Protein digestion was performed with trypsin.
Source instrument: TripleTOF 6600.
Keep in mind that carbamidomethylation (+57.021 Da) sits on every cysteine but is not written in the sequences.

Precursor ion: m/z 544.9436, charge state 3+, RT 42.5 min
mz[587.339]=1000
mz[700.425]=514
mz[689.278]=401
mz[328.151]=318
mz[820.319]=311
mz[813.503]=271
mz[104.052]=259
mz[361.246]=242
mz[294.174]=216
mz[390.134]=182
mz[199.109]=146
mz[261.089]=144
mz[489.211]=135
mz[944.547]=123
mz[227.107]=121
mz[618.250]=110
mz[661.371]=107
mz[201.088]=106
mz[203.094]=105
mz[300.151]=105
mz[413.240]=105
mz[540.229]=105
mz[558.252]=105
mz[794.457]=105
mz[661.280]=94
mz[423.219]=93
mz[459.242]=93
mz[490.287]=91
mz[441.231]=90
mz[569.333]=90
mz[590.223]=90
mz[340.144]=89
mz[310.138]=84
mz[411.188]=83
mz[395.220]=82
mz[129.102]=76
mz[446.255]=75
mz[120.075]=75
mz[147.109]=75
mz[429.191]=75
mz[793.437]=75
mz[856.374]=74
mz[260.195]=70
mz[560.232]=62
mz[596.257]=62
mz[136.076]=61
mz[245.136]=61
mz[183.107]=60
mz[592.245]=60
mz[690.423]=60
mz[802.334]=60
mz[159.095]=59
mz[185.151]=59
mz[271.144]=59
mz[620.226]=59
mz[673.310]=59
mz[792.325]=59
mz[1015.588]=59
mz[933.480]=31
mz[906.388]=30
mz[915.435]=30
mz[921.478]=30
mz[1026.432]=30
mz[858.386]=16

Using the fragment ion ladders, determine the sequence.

The 3+ precursor ion, m/z 544.9436, has neutral mass 1631.809 Da.

y series, read from the C-terminus, starting from water plus a proton (19.018):
y2 260.195: +241.177 = a mass that would fit K + L/I
y3 361.246: +101.051 = T
y4 490.287: +129.041 = E
y5 587.339: +97.052 = P
y6 700.425: +113.086 = L/I
y7 813.503: +113.078 = L/I
y8 944.547: +131.044 = M
y9 1015.588: +71.041 = A
Intact peptide (MH+) less the final y ion: 617.23 = an open gap

b series, reading in from the N-terminus, initial value a proton (1.007):
b2 261.089: +260.082 = a mass that would fit E + M
b3 390.134: +129.045 = E
b4 489.211: +99.077 = V
b5 618.250: +129.039 = E
b6 689.278: +71.028 = A
b7 820.319: +131.041 = M

Combined: [260.082]EVEAMLLPET[241.177]. These steps give only the mass of each gap. L is written for L/I.

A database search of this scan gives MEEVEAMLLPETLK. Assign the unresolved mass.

- ME: calculated 260.083, observed 260.082
- LK: calculated 241.179, observed 241.177
The whole peptide comes to 1631.815 Da, against 1631.809 measured.

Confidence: confident
Assigned peaks:
260.195  y2
361.246  y3
490.287  y4
587.339  y5
294.174  y5(2+)
700.425  y6
813.503  y7
944.547  y8
1015.588  y9
261.089  b2
390.134  b3
489.211  b4
618.250  b5
689.278  b6
820.319  b7
129.102  y1-H2O
569.333  y5-H2O
792.325  a7
201.088  EA internal
310.138  PET-H2O internal
328.151  PET internal
441.231  LPET internal
104.052  M immonium